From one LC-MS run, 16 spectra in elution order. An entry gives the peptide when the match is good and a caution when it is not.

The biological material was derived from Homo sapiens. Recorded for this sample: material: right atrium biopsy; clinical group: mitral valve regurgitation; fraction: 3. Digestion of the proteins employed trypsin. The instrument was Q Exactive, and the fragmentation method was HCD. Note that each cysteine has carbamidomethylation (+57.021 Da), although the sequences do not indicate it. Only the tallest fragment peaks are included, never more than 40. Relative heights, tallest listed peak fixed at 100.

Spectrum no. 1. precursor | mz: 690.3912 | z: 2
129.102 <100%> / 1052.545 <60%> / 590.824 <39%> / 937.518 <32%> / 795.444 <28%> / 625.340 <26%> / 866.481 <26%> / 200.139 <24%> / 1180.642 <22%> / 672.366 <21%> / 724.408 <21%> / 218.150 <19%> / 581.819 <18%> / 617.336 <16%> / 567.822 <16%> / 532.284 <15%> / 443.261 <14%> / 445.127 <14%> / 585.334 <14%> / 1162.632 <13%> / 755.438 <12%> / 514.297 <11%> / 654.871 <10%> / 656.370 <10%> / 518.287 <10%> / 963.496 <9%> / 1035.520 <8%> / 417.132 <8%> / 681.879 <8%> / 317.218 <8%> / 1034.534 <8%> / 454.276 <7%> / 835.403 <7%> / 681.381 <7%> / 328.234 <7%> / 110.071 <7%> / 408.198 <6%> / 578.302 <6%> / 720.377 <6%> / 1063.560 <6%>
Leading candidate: AKKDAAAVGNHVAK [99%]
Modifications: none | Share of listed intensity explained: 86% | From protein: NEDD8-activating enzyme E1 regulatory subunit (NAE1, Q13564)
Peak annotations: y1-H2O 129.102, y11 1052.545, y12++ 590.824, y10 937.518, y8 795.444, y6 625.340, y9 866.481, b2 200.139, y12 1180.642, y7 724.408, y2 218.150, b12++ 581.819, b13++ 617.336, b11++ 532.284, b4 443.261, b6 585.334, b12 1162.632, b8 755.438, b5 514.297, y13++ 654.871, b7 656.370, y11-NH3 1035.520, precursor-NH3++ 681.879, y3 317.218, y11-H2O 1034.534, y4 454.276, precursor-H2O++ 681.381, b3 328.234, imm(H) 110.071, VGNH internal 408.198, b11 1063.560

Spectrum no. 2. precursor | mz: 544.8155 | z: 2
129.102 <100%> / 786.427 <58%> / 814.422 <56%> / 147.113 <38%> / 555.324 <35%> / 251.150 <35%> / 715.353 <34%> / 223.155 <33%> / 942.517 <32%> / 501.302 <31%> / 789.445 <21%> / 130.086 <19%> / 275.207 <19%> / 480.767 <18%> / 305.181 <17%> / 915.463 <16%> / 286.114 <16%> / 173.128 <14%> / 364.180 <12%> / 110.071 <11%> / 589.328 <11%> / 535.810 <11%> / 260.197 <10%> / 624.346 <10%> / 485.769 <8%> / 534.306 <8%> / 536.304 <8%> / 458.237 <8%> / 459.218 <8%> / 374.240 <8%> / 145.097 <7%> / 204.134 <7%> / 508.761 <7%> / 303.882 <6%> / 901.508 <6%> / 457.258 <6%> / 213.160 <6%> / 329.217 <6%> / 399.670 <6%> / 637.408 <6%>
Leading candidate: RLVADCVKK [99%]
Modifications: only the fixed ones | Share of listed intensity explained: 54% | From protein: RAF proto-oncogene serine/threonine-protein kinase (RAF1, P04049)
Peak annotations: y1-H2O 129.102, a7 786.427, b7 814.422, y1 147.113, b5 555.324, b6 715.353, b8 942.517, y1-NH3 130.086, y2 275.207, precursor-H2O++ 535.810, y4 534.306, precursor-NH3++ 536.304

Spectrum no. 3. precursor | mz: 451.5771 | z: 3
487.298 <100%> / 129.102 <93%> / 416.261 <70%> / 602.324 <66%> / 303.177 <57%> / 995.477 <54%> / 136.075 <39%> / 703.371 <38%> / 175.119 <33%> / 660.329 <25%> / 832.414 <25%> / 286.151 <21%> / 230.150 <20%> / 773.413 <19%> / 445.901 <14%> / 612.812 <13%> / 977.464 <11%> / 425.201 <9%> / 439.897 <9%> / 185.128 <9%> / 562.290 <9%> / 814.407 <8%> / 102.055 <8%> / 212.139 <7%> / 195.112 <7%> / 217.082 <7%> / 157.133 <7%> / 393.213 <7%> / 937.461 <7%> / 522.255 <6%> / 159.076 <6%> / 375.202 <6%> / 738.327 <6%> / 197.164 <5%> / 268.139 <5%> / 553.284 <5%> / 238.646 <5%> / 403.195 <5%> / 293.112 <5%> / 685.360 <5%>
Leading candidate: KEVSKYSDIQR [90%]
Modifications: none | Share of listed intensity explained: 33% | From protein: Platelet-derived growth factor receptor alpha (PDGFRA, P16234)
Peak annotations: y3 416.261, y2 303.177, imm(Y) 136.075, y1 175.119, y2-NH3 286.151, a2 230.150, precursor-NH3+++ 445.901, y10++ 612.812, imm(E) 102.055, b8 937.461

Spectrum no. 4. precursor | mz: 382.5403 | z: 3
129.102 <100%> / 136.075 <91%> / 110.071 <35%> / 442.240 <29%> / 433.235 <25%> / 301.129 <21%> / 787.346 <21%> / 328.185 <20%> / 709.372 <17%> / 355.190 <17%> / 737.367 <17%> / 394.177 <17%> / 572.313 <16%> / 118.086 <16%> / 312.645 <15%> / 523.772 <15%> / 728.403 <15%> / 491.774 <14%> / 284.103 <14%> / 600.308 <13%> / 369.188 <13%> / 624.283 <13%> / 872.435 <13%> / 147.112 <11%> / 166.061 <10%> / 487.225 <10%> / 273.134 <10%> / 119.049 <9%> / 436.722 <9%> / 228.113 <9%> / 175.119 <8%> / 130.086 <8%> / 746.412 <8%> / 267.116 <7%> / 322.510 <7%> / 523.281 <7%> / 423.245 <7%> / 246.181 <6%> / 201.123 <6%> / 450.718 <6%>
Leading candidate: YHDRTNLKV [99%]
Modifications: none | Share of listed intensity explained: 39% | From protein: Large ribosomal subunit protein bL35m (MRPL35, Q9NZE8)
Peak annotations: imm(Y) 136.075, imm(H) 110.071, b2 301.129, b6 787.346, y8+++ 328.185, b6++ 394.177, y1 118.086, y8++ 491.774, DRTN internal 487.225, a2 273.134, y7++ 423.245, y2 246.181, b7++ 450.718

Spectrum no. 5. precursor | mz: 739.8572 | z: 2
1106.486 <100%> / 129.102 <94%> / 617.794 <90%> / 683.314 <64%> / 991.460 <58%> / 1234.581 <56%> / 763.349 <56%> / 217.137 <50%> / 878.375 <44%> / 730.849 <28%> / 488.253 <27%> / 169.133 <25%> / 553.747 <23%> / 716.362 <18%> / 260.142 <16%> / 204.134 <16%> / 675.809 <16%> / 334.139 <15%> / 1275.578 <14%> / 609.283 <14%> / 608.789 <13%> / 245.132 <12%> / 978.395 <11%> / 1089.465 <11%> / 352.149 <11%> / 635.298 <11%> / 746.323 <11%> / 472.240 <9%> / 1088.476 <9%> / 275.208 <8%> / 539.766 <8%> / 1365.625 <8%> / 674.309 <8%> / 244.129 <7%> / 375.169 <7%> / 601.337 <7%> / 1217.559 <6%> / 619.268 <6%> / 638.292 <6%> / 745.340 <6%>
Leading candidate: IMKDLDQCRDGK [99%]
Modifications: only the fixed ones | Share of listed intensity explained: 89% | From protein: Protein S100-A10 (S100A10, P60903)
Peak annotations: y9 1106.486, y1-H2O 129.102, y10++ 617.794, y11++ 683.314, y8 991.460, y10 1234.581, y6 763.349, a2 217.137, y7 878.375, precursor-H2O++ 730.849, b4 488.253, y9++ 553.747, b6 716.362, MK internal 260.142, y2 204.134, b10 1275.578, y10-NH3++ 609.283, y10-H2O++ 608.789, b2 245.132, y9-NH3 1089.465, y6-NH3 746.323, KDLD internal 472.240, y9-H2O 1088.476, y11 1365.625, y11-H2O++ 674.309, KD internal 244.129, MKD internal 375.169, b5 601.337, y10-NH3 1217.559, b10++ 638.292, y6-H2O 745.340

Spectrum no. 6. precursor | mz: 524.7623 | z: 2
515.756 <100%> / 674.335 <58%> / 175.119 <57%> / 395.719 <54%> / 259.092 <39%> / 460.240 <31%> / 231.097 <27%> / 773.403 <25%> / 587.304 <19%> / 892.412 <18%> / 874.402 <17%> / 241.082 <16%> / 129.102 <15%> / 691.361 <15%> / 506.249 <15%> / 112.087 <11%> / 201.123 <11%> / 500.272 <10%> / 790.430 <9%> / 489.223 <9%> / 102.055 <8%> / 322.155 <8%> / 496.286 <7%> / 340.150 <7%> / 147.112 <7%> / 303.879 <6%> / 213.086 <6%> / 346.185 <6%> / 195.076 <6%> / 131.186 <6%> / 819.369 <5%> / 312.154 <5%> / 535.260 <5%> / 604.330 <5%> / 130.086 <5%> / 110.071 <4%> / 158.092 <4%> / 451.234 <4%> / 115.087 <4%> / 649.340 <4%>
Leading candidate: EEVSSWRR [99%]
Modifications: none | Share of listed intensity explained: 78% | From protein: Eukaryotic translation initiation factor 3 subunit A (EIF3A, Q14152)
Peak annotations: precursor-H2O++ 515.756, y5-NH3 674.335, y1 175.119, y6++ 395.719, b2 259.092, y7++ 460.240, a2 231.097, y6-NH3 773.403, y4-NH3 587.304, b7 874.402, b2-H2O 241.082, y5 691.361, imm(R-NH3) 112.087, y3-NH3 500.272, y6 790.430, a1 102.055, b3-H2O 340.150, y5++ 346.185, y4 604.330, y1-NH3 158.092, y7-H2O++ 451.234

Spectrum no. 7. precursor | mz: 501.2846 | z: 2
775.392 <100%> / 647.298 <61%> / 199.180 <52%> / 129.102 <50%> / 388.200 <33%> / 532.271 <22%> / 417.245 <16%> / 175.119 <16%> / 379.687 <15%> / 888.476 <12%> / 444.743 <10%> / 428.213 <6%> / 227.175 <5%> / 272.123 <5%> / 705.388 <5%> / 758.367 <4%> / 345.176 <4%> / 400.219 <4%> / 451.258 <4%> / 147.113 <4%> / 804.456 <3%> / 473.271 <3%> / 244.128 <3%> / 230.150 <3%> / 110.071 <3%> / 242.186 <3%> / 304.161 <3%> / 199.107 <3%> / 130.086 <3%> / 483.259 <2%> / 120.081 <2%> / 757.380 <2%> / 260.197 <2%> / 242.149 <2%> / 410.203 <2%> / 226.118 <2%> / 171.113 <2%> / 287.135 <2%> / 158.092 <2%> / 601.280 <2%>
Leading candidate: LIKDDIER [99%]
Modifications: none | Share of listed intensity explained: 77%
Peak annotations: y6 775.392, y5 647.298, a2 199.180, y6++ 388.200, y4 532.271, y3 417.245, y1 175.119, y6-NH3++ 379.687, y7 888.476, y7++ 444.743, b2 227.175, y6-NH3 758.367, y3-NH3 400.219, KD internal 244.128, IK internal 242.186, y2 304.161, y6-H2O 757.380, y2-NH3 287.135, y1-NH3 158.092

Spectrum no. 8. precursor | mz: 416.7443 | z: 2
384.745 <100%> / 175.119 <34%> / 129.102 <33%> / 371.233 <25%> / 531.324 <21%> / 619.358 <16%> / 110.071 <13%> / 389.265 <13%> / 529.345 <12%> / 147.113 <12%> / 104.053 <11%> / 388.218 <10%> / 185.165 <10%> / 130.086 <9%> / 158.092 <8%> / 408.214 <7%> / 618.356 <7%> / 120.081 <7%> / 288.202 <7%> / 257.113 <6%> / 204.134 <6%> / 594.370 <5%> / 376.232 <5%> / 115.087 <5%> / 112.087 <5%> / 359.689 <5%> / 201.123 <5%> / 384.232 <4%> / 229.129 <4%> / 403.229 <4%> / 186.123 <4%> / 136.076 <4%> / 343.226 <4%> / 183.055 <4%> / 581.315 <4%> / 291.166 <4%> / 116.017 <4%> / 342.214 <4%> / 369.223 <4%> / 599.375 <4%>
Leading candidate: M(+15.99)RGLLAR [70%]; else M(+15.99)RVALAR [10%]; else other [20%]
More than one peptide fits the precursor and some of the fragments.
Peak annotations, taking the likeliest candidate: precursor-CH4SO++ 384.745, y1 175.119, y5 529.345, imm(M) 104.053, y1-NH3 158.092, b6-CH4SO 594.370, imm(R-NH3) 112.087, y2-NH3 229.129, y6++ 343.226, y3-NH3 342.214

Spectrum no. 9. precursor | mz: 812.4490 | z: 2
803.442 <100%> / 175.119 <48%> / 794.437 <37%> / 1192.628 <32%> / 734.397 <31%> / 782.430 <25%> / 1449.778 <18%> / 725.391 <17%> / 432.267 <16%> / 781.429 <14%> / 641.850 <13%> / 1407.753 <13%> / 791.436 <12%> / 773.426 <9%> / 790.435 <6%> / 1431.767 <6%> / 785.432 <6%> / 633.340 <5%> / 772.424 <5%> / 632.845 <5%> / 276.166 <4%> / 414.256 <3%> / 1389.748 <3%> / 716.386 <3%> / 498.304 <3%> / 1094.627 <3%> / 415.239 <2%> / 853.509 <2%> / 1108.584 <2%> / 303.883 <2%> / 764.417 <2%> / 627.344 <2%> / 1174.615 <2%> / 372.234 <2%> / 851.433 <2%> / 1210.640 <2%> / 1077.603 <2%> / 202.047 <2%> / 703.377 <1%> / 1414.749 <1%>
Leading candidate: LIDREIISHDTRR [99%]
Modifications: none | Share of listed intensity explained: 61% | From protein: NADH-cytochrome b5 reductase 3 (CYB5R3, P00387)
Peak annotations: precursor-H2O++ 803.442, y1 175.119, b10 1192.628, b12 1449.778, b12++ 725.391, y3 432.267, y10++ 641.850, b12-H2O 1431.767, y10-NH3++ 633.340, y10-H2O++ 632.845, y3-H2O 414.256, b12-H2O++ 716.386, b4 498.304, y3-NH3 415.239, b7 853.509, y9-H2O 1108.584, b5 627.344, b10-H2O 1174.615, b9 1077.603

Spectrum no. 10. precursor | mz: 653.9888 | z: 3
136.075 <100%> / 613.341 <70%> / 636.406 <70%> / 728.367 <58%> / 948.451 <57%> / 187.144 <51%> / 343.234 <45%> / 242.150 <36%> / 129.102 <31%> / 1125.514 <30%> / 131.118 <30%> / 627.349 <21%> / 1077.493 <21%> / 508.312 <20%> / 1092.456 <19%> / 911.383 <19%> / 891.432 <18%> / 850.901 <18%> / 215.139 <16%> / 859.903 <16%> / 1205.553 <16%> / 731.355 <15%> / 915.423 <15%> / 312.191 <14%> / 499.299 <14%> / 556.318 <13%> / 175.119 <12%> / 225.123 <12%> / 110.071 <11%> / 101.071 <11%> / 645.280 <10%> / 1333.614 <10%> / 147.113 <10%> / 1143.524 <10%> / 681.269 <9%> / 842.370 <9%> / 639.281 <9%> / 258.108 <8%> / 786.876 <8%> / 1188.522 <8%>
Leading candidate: LQEQKQQEGYDGGPNLR [99%]
Modifications: none | Share of listed intensity explained: 57% | From protein: Leiomodin-2 (LMOD2, Q6P5Q4)
Peak annotations: imm(Y) 136.075, y6 613.341, y7 728.367, y9 948.451, b2 242.150, b5 627.349, y10 1077.493, y8 891.432, y15-H2O++ 850.901, y15++ 859.903, y11 1205.553, y13++ 731.355, y16-NH3++ 915.423, y4 499.299, y5 556.318, y1 175.119, b2-NH3 225.123, imm(Q) 101.071, y12 1333.614, QE internal 258.108, y14-NH3++ 786.876, y11-NH3 1188.522

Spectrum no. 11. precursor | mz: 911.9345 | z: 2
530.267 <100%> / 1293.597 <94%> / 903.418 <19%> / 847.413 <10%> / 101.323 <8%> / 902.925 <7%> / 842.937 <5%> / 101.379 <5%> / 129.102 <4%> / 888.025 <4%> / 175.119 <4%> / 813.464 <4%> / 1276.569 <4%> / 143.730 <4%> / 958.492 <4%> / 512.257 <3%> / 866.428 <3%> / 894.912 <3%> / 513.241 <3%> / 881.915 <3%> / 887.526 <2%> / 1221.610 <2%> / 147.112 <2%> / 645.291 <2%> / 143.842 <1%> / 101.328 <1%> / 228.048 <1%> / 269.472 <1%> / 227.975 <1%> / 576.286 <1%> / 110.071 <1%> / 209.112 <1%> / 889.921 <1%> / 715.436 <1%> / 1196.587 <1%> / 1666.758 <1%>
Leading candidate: (-17.03)-QSTIVCHNRVDPNGSR [90%]
Modifications: cyclisation to pyroglutamate on the N-terminus | Share of listed intensity explained: 79% | From protein: DNA damage-binding protein 1 (DDB1, Q16531)
Peak annotations: y5 530.267, b11 1293.597, precursor-NH3++ 903.418, y15-H2O++ 847.413, precursor-H2O++ 902.925, y1 175.119, b11-NH3 1276.569, y5-H2O 512.257, y5-NH3 513.241, y6 645.291, y10++ 576.286, imm(H) 110.071

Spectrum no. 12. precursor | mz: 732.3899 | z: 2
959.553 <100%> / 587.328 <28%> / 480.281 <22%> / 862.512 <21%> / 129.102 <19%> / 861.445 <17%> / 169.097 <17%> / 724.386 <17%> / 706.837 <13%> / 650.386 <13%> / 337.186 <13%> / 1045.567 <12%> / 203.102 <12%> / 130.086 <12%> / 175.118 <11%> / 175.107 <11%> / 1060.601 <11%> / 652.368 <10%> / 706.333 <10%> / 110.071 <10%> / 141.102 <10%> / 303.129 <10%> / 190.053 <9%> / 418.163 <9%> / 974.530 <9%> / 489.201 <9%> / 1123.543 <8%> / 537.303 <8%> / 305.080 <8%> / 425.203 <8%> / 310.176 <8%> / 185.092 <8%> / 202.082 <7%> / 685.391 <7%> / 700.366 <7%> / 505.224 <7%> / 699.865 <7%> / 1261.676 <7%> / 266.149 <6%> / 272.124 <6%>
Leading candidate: TTSNTPPITGAIYK [90%]
Modifications: none | Share of listed intensity explained: 48% | From protein: Cardiomyopathy-associated protein 5 (CMYA5, Q8N3K9)
Peak annotations: y9 959.553, y9++ 480.281, y1-H2O 129.102, b2 203.102, y1-NH3 130.086, a2 175.107, y10 1060.601, y6 652.368, TSN internal 303.129, PPITGA internal 537.303, y2 310.176, b2-H2O 185.092, SN internal 202.082, b5 505.224, y12 1261.676, b3-H2O 272.124

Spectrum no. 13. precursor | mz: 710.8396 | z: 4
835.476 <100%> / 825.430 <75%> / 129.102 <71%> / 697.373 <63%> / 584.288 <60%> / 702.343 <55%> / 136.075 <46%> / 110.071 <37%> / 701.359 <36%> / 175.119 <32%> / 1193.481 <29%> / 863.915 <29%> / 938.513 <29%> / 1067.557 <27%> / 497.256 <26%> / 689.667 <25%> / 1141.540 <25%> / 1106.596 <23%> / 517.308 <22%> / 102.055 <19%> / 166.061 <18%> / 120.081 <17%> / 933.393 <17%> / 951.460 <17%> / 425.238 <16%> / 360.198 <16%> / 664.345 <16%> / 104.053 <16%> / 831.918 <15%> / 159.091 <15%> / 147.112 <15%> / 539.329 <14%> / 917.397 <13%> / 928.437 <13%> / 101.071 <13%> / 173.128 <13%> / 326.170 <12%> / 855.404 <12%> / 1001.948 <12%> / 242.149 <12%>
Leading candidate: KKETYDWYPNHHTYAELM(+15.99)QTLR [90%]
Modifications: oxidation on M18 | Share of listed intensity explained: 32% | From protein: Small ribosomal subunit protein mS33 (MRPS33, Q9Y291)
Peak annotations: b2++ 129.102, imm(Y) 136.075, imm(H) 110.071, y1 175.119, y14++ 863.915, y4 517.308, imm(E) 102.055, b7 951.460, y5 664.345, imm(M) 104.053, y14-CH4SO++ 831.918, imm(W) 159.091, imm(Q) 101.071, y14-NH3++ 855.404

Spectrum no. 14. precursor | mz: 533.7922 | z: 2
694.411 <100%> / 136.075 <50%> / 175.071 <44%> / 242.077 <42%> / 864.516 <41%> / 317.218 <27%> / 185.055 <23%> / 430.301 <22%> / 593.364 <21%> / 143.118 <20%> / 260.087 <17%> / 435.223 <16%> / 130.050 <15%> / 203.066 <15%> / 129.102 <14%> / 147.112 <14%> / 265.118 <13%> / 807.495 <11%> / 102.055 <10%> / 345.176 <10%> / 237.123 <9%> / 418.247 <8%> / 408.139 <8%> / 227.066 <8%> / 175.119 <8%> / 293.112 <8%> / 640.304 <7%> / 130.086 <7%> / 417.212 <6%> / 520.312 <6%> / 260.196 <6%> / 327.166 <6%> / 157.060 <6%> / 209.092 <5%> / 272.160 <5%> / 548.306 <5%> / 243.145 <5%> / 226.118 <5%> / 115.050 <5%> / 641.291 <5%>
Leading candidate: DSGITYLGIK [99%]
Modifications: none | Share of listed intensity explained: 76% | From protein: Dual specificity protein phosphatase 3 (DUSP3, P51452)
Peak annotations: y6 694.411, imm(Y) 136.075, a2 175.071, b3-H2O 242.077, y8 864.516, y3 317.218, b2-H2O 185.055, y4 430.301, y5 593.364, b3 260.087, GITY internal 435.223, b2 203.066, y1-H2O 129.102, y1 147.112, TY internal 265.118, y7 807.495, TY-CO internal 237.123, y1-NH3 130.086, y2 260.196, GIT internal 272.160

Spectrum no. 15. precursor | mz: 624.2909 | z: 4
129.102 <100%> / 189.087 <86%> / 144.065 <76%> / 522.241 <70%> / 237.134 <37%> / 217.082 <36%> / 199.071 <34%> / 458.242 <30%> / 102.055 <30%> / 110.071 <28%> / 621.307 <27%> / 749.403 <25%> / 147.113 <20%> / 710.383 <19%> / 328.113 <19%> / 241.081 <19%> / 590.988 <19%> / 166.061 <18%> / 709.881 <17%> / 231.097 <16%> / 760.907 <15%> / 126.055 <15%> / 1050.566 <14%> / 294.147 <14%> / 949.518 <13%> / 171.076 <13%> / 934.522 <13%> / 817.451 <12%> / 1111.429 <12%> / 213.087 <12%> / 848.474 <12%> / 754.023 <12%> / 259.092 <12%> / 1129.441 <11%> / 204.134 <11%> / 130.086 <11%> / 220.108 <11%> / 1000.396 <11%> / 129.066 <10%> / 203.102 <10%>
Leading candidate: DTEEEDFHVDQVTTVKVPMM(+15.99)K [80%]; else DTEEEDFHVDQVTTVKVPM(+15.99)MK [5%]
The site of the modification is ambiguous.
From protein: Alpha-1-antitrypsin (SERPINA1, P01009)
Peak annotations, taking the likeliest candidate: y1-H2O 129.102, a2 189.087, y4 522.241, HV internal 237.134, b2 217.082, b2-H2O 199.071, y4-CH4SO 458.242, imm(E) 102.055, imm(H) 110.071, y5 621.307, y6 749.403, y1 147.113, b3-H2O 328.113, EE-H2O internal 241.081, TE internal 231.097, y9 1050.566, y2 294.147, y8 949.518, TE-H2O internal 213.087, y7 848.474, EE internal 259.092, y1-NH3 130.086, TT internal 203.102

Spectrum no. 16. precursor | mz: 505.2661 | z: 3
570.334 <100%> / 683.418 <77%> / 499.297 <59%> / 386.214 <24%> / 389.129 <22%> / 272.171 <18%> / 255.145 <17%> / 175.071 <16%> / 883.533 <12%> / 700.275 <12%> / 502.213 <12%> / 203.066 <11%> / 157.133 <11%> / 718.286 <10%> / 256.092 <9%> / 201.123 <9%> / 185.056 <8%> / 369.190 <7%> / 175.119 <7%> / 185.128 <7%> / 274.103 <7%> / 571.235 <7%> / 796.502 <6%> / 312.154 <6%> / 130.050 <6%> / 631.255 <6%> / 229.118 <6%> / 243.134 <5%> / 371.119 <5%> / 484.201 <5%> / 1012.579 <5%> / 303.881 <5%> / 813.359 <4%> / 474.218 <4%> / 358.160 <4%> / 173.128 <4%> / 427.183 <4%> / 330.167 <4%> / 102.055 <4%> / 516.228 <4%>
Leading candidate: DSADIESILALNPR [99%]
Modifications: none | Share of listed intensity explained: 95% | From protein: Dihydropyrimidine dehydrogenase [NADP(+)] (DPYD, Q12882)
Peak annotations: y5 570.334, y6 683.418, y4 499.297, y3 386.214, b4 389.129, y2 272.171, y2-NH3 255.145, a2 175.071, y8 883.533, b7-H2O 700.275, b5 502.213, b2 203.066, LA-CO internal 157.133, b7 718.286, b3-H2O 256.092, SI internal 201.123, b2-H2O 185.056, y3-NH3 369.190, y1 175.119, LA internal 185.128, b3 274.103, y7 796.502, IES-H2O internal 312.154, b6 631.255, DI internal 229.118, IE internal 243.134, b4-H2O 371.119, b5-H2O 484.201, y9 1012.579, b8-H2O 813.359, a5 474.218, DIE internal 358.160, SI-CO internal 173.128, IES internal 330.167, imm(E) 102.055